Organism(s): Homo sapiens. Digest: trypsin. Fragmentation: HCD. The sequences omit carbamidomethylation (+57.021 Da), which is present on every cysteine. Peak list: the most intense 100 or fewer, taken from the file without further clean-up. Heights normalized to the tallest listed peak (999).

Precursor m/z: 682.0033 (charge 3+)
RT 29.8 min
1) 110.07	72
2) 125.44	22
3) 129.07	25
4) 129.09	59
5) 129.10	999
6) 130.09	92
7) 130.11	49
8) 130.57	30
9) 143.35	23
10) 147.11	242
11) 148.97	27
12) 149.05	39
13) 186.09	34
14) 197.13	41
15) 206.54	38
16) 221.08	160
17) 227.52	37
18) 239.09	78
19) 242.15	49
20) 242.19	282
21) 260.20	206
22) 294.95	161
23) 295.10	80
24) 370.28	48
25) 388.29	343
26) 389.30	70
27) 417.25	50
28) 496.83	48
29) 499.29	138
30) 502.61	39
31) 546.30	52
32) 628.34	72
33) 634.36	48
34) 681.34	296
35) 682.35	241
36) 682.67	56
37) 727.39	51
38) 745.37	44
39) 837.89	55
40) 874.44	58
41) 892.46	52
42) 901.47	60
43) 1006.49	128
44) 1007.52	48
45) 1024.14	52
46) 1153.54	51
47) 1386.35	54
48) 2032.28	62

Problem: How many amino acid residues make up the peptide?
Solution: 18 residues in total.

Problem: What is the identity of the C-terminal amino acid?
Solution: K, lysine.

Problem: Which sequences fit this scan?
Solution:
1) GALKEEVSSHDQEMDKLK [99%]

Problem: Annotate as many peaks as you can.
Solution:
129.10  y1-H2O+
388.29  y3+
242.19  y2-H2O+
147.11  y1+
260.20  y2+
499.29  b5+
1006.49  y8+
130.09  y1-NH3+
110.07  Imm-H
628.34  b6+
389.30  y3+ 13C
901.47  b9+
874.44  y7-NH3+
837.89  y14++
727.39  b7+
1153.54  b11+
242.15  b3+
130.11  y1-H2O+ 13C
634.36  y5+
370.28  y3-H2O+
129.07  b2+

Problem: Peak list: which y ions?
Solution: y1, y2, y3, y5, y8 and y14.